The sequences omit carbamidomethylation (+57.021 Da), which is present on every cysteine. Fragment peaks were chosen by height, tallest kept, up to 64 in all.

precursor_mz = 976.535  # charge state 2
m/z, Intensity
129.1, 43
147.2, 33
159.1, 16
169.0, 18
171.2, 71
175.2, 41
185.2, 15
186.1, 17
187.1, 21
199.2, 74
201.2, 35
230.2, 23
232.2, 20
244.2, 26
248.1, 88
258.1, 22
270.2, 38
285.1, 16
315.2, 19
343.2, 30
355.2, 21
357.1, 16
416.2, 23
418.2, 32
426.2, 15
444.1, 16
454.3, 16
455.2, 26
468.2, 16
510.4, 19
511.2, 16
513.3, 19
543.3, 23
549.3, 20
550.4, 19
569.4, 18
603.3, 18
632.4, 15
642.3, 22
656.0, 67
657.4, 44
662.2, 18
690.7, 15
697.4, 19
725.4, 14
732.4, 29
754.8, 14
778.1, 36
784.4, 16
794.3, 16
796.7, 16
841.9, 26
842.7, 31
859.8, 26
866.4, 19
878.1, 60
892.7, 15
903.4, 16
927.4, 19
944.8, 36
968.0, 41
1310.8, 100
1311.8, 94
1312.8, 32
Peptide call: VVAEGGEPAAGRPVLMGITK
Match confidence: near certain
PTMs: none; Elemental formula: C85H146N24O26S; Calculated monoisotopic mass: 1951.0561 Da; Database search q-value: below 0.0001; Protein's organism: Mycolicibacterium smegmatis; Measured neutral mass: 1951.055 Da
Peaks accounted for:
1310.8: y13+
1311.8: y13+ 13C
248.1: y2+
199.2: b2+
171.2: a2+
656.0: y13++
129.1: y1-H2O+
270.2: b3+
147.2: y1+
418.2: y4+
343.2: y3-H2O+
841.9: y17++
230.2: y2-H2O+
642.3: b7+
549.3: y5+
513.3: b6+
662.2: y6+

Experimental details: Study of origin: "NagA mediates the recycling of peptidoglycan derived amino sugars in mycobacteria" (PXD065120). The specimen is from Mycolicibacterium smegmatis. Sample details: material: whole cells; medium: Middlebrook 7H9; time: mid-exponential phase (OD600 0.8); genotype: nagA deletion mutant. Cleavage enzyme: trypsin. Recorded on Orbitrap Fusion. Fragment masses are of low resolution, good to about 0.5 m/z.